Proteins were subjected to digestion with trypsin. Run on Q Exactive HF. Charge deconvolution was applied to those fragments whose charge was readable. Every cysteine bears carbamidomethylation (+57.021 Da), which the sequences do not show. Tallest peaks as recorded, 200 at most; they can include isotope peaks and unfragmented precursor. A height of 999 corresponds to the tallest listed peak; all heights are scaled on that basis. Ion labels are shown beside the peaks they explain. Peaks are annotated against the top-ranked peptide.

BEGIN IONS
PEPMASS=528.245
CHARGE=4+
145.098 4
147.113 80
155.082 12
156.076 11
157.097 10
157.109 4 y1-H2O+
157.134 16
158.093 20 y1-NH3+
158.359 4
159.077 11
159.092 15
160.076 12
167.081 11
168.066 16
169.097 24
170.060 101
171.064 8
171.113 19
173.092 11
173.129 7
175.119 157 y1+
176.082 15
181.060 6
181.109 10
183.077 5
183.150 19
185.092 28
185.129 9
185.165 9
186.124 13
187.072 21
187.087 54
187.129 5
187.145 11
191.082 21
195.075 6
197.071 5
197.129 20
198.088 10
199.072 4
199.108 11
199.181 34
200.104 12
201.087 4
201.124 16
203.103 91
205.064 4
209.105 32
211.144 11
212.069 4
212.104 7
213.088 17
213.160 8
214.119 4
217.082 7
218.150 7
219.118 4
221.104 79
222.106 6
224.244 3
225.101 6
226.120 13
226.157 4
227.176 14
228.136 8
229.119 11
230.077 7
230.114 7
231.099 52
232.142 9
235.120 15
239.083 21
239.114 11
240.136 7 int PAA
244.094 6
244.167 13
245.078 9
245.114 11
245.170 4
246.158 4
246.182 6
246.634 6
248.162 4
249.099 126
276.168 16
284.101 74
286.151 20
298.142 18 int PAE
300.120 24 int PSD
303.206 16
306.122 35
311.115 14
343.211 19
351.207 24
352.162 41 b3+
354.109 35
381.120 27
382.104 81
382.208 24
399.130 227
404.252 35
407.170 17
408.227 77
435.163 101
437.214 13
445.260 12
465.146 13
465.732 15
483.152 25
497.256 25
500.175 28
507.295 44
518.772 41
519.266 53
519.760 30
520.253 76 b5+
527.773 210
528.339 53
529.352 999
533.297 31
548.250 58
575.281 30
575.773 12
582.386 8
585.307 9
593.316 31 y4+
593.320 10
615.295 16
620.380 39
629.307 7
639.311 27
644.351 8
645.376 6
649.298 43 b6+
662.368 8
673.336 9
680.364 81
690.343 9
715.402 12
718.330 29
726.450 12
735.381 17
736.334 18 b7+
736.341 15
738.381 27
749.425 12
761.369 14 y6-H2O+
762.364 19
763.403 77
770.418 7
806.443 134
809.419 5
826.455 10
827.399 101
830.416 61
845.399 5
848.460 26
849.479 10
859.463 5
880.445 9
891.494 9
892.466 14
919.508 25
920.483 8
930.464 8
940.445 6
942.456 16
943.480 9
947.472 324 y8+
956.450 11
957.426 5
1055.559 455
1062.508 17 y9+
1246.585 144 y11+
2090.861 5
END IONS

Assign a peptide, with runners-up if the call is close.
VDHPAESQPSDPAADDRFR (confidence 99%)

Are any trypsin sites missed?
The number of missed sites is 1: after R17.

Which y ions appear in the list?
y1, y4, y8, y9 and y11.

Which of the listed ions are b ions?
b3, b5, b6 and b7.